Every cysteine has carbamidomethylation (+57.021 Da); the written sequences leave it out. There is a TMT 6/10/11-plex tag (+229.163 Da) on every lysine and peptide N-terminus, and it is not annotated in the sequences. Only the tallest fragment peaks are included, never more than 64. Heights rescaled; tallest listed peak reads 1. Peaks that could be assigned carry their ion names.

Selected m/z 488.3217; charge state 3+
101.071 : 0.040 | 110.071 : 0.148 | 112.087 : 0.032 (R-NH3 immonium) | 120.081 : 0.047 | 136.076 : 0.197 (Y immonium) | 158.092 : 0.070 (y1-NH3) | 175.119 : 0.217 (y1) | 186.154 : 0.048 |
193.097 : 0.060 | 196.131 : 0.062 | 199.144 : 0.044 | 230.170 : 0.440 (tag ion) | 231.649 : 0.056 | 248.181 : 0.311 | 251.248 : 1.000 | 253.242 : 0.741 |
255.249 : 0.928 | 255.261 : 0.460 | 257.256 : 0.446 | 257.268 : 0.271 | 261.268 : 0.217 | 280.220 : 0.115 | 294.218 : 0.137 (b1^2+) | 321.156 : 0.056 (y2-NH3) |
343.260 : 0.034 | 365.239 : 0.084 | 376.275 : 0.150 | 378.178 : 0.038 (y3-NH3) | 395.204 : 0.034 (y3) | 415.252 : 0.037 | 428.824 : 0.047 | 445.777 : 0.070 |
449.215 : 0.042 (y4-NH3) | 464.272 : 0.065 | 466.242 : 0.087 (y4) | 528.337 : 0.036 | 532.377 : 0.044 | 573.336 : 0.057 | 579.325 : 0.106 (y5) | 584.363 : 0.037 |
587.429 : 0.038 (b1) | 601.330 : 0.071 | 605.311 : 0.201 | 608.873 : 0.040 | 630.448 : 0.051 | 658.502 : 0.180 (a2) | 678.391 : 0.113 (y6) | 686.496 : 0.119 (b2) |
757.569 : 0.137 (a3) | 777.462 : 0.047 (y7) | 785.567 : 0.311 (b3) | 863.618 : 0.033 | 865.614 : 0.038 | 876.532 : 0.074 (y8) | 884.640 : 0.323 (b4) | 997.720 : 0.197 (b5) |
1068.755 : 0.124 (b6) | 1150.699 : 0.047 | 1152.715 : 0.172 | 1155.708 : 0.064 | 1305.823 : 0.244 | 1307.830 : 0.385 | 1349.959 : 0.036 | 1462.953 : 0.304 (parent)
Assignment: KVVVLAGYR, probability 0.99
Theoretical neutral mass: 1461.9437 Da
Error: -0.3 ppm
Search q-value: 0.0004
Neutral mass: 1461.943 Da

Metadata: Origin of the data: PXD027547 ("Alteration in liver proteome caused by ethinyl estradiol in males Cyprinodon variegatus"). Taxon: Cyprinodon variegatus. Recorded for this sample: run type: fraction series; material: liver; sex: male; TMT mix: 5 ethinyl estradiol 100 ng/L pools and 5 solvent control (DMSO) pools; time: 7 days exposure. Digestion enzyme: trypsin. The peptides were measured on LTQ Orbitrap Elite.